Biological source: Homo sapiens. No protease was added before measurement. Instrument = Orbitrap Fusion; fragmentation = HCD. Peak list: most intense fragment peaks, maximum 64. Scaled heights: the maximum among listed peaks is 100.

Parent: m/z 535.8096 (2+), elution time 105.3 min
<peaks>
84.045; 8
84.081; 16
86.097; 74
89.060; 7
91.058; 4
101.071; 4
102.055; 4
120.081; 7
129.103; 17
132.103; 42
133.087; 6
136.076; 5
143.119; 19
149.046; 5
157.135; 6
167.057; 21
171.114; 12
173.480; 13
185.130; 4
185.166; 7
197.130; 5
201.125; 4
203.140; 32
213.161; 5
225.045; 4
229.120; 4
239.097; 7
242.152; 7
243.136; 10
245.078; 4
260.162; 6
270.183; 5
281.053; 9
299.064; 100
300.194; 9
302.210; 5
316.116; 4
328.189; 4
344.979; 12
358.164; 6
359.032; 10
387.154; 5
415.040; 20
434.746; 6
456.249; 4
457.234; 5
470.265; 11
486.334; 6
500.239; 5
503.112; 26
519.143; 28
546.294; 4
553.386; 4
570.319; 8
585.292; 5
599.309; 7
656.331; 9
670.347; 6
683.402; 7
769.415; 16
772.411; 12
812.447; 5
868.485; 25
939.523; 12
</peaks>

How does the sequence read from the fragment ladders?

A precursor at m/z 535.8096 with charge 2+ means a neutral mass of 1069.605 Da.

y-ion series, C-terminus onward, starting at 19.018 (water plus a proton):
y1 132.103: +113.085 = L/I
y2 203.140: +71.037 = A
y3 302.210: +99.070 = V
y5 486.334: +184.124 = a gap, perhaps A + L/I
From the last y ion to the intact peptide (MH+): 584.28 = a gap of unknown composition

Reading the b ions from the N-terminus, with a proton (1.007) as the start:
b2 171.114: +170.107 = a gap, perhaps A + V, or G + L/I
b3 270.183: +99.069 = V
b? 456.249: +186.066 = a gap, perhaps W, or A + D, or E + G
b? 585.292: +129.043 = E
b? 656.331: +71.039 = A
b? 769.415: +113.084 = L/I
b? 868.485: +99.070 = V
b? 939.523: +71.038 = A
Subtract the last b ion from the whole peptide (MH+, less water): 113.08 = L/I

The steps fix [170.107]V[186.066]EALVAL, where a mass stands for residues that they leave open. Read L as L or I.

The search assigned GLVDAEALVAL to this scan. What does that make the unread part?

GL weighs 170.106, for the gap of 170.107.
DA weighs 186.064, for the gap of 186.066.
The whole peptide comes to 1069.602 Da, against 1069.605 measured.

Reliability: confident, 99%
Fragment assignments: y1 = 132.103, y2 = 203.140, y3 = 302.210, y5 = 486.334, b2 = 171.114, b3 = 270.183, b5 = 456.249, b6 = 585.292, b7 = 656.331, b8 = 769.415, b9 = 868.485, b10 = 939.523, y2-18 = 185.130, a2 = 143.119, internal DAE = 316.116, internal LVD = 328.189, internal DAEA = 387.154, immonium E-18 = 84.045, immonium L/I = 86.097, immonium E = 102.055